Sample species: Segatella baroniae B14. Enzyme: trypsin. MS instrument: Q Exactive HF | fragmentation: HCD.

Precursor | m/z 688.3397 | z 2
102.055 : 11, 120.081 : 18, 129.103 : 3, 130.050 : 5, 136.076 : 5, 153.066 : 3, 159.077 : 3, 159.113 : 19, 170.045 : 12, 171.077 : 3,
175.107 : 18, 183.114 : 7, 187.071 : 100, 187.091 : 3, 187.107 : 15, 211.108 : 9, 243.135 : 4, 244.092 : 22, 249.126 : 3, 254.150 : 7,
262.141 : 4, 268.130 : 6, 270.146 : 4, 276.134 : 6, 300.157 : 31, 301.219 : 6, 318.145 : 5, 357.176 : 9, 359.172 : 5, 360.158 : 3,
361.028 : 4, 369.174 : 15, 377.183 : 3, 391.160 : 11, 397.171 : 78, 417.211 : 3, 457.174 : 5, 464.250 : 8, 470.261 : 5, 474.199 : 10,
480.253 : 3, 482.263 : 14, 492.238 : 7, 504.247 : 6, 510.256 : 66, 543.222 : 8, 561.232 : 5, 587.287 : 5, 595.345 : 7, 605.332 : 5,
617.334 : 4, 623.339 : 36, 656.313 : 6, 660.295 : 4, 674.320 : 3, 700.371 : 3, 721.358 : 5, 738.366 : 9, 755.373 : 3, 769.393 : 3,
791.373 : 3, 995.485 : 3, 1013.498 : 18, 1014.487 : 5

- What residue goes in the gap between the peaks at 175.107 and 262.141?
  Peak-to-peak difference 87.034; matches serine (S), residue mass 87.032.

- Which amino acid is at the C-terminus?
  G, glycine.

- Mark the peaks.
  imm(E) at 102.055 | imm(F) at 120.081 | y2 at 175.107 | a2 at 183.114 | b2 at 211.108 | y3 at 262.141 | b3 at 268.130 | int(GEL) at 300.157 | int(IDQ) at 357.176 | int(QFT-18) at 359.172 | a4 at 369.174 | int(QFT) at 377.183 | int(DQF) at 391.160 | b4 at 397.171 | int(LIDQ) at 470.261 | a5 at 482.263 | int(IDQF) at 504.247 | b5 at 510.256 | a6 at 595.345 | b6-18 at 605.332 | b6 at 623.339 | b7 at 738.366 | b9-18 at 995.485 | b9 at 1013.498

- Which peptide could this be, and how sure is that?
  [-17.0265]-QVGELIDQFTSVG (very strong)

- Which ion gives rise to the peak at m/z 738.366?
  You are looking at b7 at m/z 738.366, which corresponds to the first 7 residues (QVGELID), charge 1+.

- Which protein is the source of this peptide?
  Uncharacterized protein (PBR_2611, D8DYW6), residues 79 to 91.